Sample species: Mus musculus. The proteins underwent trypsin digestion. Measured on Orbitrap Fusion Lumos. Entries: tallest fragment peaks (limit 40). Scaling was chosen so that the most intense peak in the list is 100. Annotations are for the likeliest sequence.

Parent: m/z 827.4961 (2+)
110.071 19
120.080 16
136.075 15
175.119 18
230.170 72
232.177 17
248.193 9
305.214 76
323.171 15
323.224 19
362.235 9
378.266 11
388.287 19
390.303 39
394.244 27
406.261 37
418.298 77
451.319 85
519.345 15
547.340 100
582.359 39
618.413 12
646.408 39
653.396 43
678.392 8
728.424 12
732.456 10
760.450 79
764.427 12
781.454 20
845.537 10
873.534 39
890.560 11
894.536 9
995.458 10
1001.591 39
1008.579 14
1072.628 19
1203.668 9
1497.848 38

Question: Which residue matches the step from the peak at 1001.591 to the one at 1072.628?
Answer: The two peaks differ by 71.037; this matches alanine (A), residue mass 71.037.

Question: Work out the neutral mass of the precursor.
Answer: From (m/z − 1.00728) × 2 we get 1652.978 Da.

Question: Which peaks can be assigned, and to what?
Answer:
mz,ion
451.32,y1
582.36,y2
653.40,y3
781.45,y4
894.54,y5
1008.58,y6
418.30,b1
547.34,b2
646.41,b3
760.45,b4
873.53,b5
1001.59,b6
1072.63,b7
1203.67,b8
764.43,y4-NH3
390.30,a1
519.35,a2
618.41,a3
732.46,a4
845.54,a5
305.21,whole tag

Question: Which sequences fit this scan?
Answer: [TMTpro]-LEVNLQAMK[TMTpro]
Certainty: very high

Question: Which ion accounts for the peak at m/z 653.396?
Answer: You are looking at y3 at m/z 653.396, which corresponds to the last 3 residues (AMK), charge 1+.

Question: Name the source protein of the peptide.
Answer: Myosin-9 (Myh9, Q8VDD5), residues 1558 to 1566.